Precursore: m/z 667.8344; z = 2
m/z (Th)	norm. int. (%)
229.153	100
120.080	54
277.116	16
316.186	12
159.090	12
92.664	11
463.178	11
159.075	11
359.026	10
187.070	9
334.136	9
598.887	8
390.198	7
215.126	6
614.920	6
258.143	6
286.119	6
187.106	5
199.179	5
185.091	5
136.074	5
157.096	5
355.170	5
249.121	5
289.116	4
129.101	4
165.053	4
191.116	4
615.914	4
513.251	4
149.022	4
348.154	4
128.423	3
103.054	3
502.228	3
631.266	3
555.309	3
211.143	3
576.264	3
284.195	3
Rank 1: DAFELWSVASPL
Confidence in the match: almost certain
Modifications: none
Mass error: -0.9 ppm
Intensity explained: 73%
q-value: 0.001
Protein: Neutrophil collagenase (MMP8, P22894)
Residues: 135-146
Organism: Homo sapiens
Neutral mass: 1333.654 Da
Residues the ladder does not order: D1-A2, W6-A9, P11-L12
Fragment matches:
120.080: F immonium
157.096: int SP-CO
159.075: a2
159.090: W immonium
185.091: int SP
187.070: b2
187.106: int SV
211.143: y2-H2O
229.153: y2
249.121: int FE-CO
258.143: int SVA
277.116: int FE
316.186: y3
334.136: b3
348.154: int AFE
390.198: int FEL
463.178: b4
555.309: y6-H2O
576.264: b5

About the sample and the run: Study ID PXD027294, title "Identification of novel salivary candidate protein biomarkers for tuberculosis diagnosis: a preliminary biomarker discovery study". Sample from Homo sapiens. Salivary proteins methanol/chloroform precipitated, FASP trypsin digestion, C18 desalting; nanoLC C18 (60 min 6-40% acetonitrile gradient) on Q Exactive Orbitrap, top-10 data-dependent acquisition, positive mode. The sample: material: saliva. Digest: trypsin. Run on Q Exactive, fragmented with HCD.